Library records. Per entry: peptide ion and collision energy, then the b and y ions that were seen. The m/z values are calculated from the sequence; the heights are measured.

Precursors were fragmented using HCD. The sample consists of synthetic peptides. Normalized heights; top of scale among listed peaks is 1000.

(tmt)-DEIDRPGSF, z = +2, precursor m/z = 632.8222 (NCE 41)
166.086[200] y1
253.118[180] y2
310.140[40] y3
345.197[450] b1
407.193[360] y4
429.730[230] b5++
474.240[840] b2
506.767[70] b7++
550.283[80] b8++
563.294[630] y5
587.324[430] b3
678.321[100] y6
702.351[1000] b4
791.405[180] y7
858.452[30] b5
920.447[530] y8

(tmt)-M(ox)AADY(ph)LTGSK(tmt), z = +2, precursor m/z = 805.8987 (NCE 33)
376.276[820] y1
377.206[1000] b1
448.243[470] b2
463.308[470] y2
519.280[330] b3
520.329[950] y3
621.377[660] y4
634.307[690] b4
877.336[130] b5
977.491[760] y6
990.421[140] b6
1091.468[60] b7
1092.518[350] y7
1163.555[420] y8
1234.592[470] y9

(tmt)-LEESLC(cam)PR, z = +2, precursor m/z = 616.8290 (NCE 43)
175.119[333] y1
272.172[583] y2
343.254[369] b1
381.184[24] y6++
432.202[131] y3
472.297[417] b2
545.286[83] y4
601.339[595] b3
632.318[345] y5
688.371[1000] b4
761.361[226] y6
801.456[262] b5
890.404[179] y7
961.486[60] b6

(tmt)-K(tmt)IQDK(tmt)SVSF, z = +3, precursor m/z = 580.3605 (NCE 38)
166.086[134] y1
253.118[195] y2
294.218[402] b1++
350.760[232] b2++
414.789[232] b3++
472.302[1000] b4++
587.428[159] b1
650.931[159] b5++
694.447[122] b6++
743.982[61] b7++
787.498[122] b8++
796.477[415] y5
911.504[110] y6
943.598[134] b4
1039.562[85] y7
1152.646[110] y8

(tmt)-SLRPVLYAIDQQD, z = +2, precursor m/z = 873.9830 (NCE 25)
262.103[130] y2
317.202[10] b1
390.162[80] y3
505.189[60] y4
529.832[20] b7++
565.350[50] b8++
586.387[50] b3
618.273[30] y5
621.892[130] b9++
679.406[1000] b10++
689.310[30] y6
743.435[260] b11++
782.509[20] b5
807.464[700] b12++
852.373[20] y7
895.593[50] b6
1058.656[60] b7
1129.693[50] b8
1161.579[20] y10
1242.777[110] b9
1317.680[10] y11
1357.804[110] b10
1485.863[50] b11

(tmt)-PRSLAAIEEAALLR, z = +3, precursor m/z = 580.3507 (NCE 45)
175.119[1000] y1
242.166[220] b2++
272.184[60] y5++
285.682[210] b3++
288.203[160] y2
342.224[150] b4++
377.742[380] b5++
401.287[140] y3
413.261[420] b6++
469.803[250] b7++
472.324[240] y4
483.324[50] b2
534.324[590] b8++
543.361[520] y5
570.356[50] b3
598.845[640] b9++
634.364[190] b10++
669.883[30] b11++
672.404[410] y6
683.440[120] b4
754.477[380] b5
782.967[30] b13++
801.446[520] y7
825.514[510] b6
914.531[160] y8
938.598[110] b7
985.568[120] y9
1056.605[110] y10
1067.641[100] b8
1169.689[60] y11
1196.684[60] b9
1256.721[60] y12
1267.721[30] b10
1338.758[20] b11

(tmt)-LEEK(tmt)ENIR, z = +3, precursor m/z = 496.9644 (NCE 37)
175.119[890] y1
288.203[60] y2
343.254[90] b1
402.246[160] y3
444.777[140] y5++
472.297[140] b2
479.802[280] b4++
509.298[140] y6++
531.289[50] y4
544.324[510] b5++
573.819[160] y7++
601.339[1000] b3
657.887[350] b7++

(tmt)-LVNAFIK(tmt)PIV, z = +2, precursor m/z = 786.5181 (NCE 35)
231.170[30] y2
328.223[80] y3
343.254[360] b1
442.323[210] b2
556.366[170] b3
622.910[1000] b7++
627.403[170] b4
671.437[50] b8++
685.481[260] y4
727.979[230] b9++
774.471[250] b5
798.565[90] y5
887.555[200] b6
945.633[80] y6
1016.671[70] y7
1130.714[110] y8
1229.782[80] y9
1244.813[40] b7

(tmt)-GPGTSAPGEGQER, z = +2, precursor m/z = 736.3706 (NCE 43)
175.119[970] y1
287.192[840] b1
304.162[110] y2
384.244[60] b2
386.683[20] y7++
432.220[60] y3
441.266[200] b3
489.242[1000] y4
542.314[310] b4
618.284[60] y5
629.346[760] b5
675.306[80] y6
700.383[950] b6
772.358[650] y7
797.435[20] b7
843.396[220] y8
854.457[120] b8
930.428[200] y9
983.500[150] b9
1031.475[60] y10
1040.521[90] b10
1088.497[100] y11
1168.580[70] b11
1185.549[220] y12
1297.622[140] b12